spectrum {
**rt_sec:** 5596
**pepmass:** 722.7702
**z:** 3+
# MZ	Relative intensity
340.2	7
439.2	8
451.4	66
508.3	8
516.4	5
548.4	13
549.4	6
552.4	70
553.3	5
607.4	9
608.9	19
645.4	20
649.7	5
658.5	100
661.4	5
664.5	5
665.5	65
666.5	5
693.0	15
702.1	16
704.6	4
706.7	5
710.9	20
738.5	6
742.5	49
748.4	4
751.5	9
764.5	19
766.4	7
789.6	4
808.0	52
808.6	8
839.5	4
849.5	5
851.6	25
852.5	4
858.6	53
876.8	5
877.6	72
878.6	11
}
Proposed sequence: [+304.2071]-TTASVLPNQVSVITK[+304.2071]
ID confidence: 0.90
PTMs: a TMTpro tag on the N-terminus and a TMTpro tag on K15
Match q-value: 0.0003
Organism: Homo sapiens
Residues the ladder does not order: T1-L6, P7-Q9, S11-V12
Labelled peaks:
b10++	658.5
b6	877.6
y2	552.4
y1	451.4
y3	665.5
b14++	858.6
b13++	808.0
y5	851.6
y9++	645.4
b9++	608.9
y4 or b5	764.5
b11++ or y10++	702.1
b11-H2O++ or y10-H2O++	693.0
b6 isotope	878.6
y11++ or b12++	751.5
y2 isotope	553.3
y3 isotope	666.5
y5 isotope	852.5

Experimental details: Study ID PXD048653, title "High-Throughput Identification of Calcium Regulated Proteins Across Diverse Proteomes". This sample is of Homo sapiens origin. Sample details: strain: HEK293T; material: cell lysate, soluble fraction after heating; treatment: thermal gradient 42-62 °C (PISA); fraction: 2. Digested with trypsin. Instrument = Orbitrap Eclipse; fragmentation = CID. Expect fragment mass errors of up to 0.5 m/z.